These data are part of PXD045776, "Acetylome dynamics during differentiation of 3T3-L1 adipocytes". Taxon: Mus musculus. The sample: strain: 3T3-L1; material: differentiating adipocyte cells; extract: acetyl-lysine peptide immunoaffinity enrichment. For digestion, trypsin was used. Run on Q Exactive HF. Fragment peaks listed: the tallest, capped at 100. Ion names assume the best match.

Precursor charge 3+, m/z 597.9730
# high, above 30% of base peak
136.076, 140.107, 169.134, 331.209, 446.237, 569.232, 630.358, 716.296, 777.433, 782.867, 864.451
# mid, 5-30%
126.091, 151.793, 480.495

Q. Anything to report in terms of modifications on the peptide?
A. Yes, propionylation on K11.

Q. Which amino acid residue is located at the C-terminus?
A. The residue is arginine (R).

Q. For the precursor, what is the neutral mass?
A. 1790.897 Da; that is (m/z − 1.00728) times 3.

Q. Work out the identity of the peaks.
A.
331.209	y3 +VGR
446.237	y4 +D
630.358	y5 +K(+56.03)
777.433	y6 +F
864.451	y7 +S
569.232	b5
716.296	b6 +F

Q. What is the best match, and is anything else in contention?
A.
- THSDQFLVSFK(+56.03)DVGR: 0.90

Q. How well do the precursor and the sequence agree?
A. Against the calculated m/z of 597.9723, the error is +1.1 ppm.